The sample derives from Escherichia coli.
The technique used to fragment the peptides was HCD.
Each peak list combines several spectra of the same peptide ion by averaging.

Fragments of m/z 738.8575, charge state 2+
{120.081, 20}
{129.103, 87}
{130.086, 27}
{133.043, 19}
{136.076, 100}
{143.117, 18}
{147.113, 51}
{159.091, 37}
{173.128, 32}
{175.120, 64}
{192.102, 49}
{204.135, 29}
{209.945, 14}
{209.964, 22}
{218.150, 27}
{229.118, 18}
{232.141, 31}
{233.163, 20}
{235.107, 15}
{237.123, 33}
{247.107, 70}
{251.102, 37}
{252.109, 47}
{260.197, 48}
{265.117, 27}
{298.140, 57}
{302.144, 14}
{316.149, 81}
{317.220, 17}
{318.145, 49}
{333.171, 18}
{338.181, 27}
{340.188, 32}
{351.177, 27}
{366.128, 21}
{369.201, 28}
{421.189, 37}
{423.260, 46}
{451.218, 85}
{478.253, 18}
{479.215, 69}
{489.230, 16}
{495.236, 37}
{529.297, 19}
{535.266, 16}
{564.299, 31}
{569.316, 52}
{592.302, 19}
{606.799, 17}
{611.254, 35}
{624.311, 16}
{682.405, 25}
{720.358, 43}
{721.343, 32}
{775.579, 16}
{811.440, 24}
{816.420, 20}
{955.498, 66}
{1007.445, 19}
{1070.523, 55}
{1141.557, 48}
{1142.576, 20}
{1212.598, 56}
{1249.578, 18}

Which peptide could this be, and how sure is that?
  YTAADGSEISLHGR, very high

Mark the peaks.
136.076 is immonium Y; 175.120 is y1+; 232.141 is y2+; 237.123 is a2+; 247.107 is b2-H2O+; 265.117 is b2+; 318.145 is b3-H2O+; 338.181 is SLH internal; 369.201 is y3+; 478.253 is y9++; 569.316 is y5+; 606.799 is y12++; 682.405 is y6+; 811.440 is y7+; 955.498 is y9+; 1070.523 is y10+; 1141.557 is y11+; 1142.576 is y11+ iso1; 1212.598 is y12+